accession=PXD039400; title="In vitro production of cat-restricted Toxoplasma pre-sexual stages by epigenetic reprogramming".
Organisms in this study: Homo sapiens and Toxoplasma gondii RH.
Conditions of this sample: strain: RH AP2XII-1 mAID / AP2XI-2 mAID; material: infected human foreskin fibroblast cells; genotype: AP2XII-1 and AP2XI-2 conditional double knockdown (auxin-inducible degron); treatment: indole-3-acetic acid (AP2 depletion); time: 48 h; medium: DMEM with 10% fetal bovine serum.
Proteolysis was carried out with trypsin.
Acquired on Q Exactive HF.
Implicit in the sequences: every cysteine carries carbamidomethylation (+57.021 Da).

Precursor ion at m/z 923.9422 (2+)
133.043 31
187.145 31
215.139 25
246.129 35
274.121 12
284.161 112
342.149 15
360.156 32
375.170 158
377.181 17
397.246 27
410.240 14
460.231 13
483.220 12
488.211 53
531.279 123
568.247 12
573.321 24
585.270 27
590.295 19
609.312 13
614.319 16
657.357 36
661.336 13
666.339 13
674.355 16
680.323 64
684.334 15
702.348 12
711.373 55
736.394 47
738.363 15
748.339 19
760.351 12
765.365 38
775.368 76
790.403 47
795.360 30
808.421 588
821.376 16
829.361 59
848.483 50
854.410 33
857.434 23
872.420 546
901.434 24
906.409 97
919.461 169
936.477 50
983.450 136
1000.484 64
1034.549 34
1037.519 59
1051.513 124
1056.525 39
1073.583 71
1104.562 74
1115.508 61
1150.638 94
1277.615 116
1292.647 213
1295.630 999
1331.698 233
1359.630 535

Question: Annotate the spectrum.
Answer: [(531.279, "y5"), (775.368, "y7"), (872.420, "y8"), (1000.484, "y9"), (1115.508, "y10"), (1359.630, "y12"), (680.323, "y12²⁺"), (215.139, "b2"), (375.170, "b3"), (614.319, "y6-CH4SO"), (711.373, "y7-CH4SO"), (808.421, "y8-CH4SO"), (854.410, "y8-H2O"), (936.477, "y9-CH4SO"), (983.450, "y9-NH3"), (1051.513, "y10-CH4SO"), (1295.630, "y12-CH4SO"), (187.145, "a2"), (342.149, "int. PPM[Oxidation]"), (360.156, "int. PFD"), (568.247, "int. PPM[Oxidation]PE"), (585.270, "int. PFDQP"), (133.043, "C(cam) immonium")]

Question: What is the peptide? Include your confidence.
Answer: TLCIPFDQPPM[Oxidation]PEGTK - high, 99%

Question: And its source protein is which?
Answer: proline--tRNA ligase (TGVEG_219850, A0A125YZ49, Toxoplasma gondii), residues 797 to 812 (other genes whose proteins hold it: 1).

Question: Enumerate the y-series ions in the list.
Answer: y5, y7, y8, y9, y10 and y12.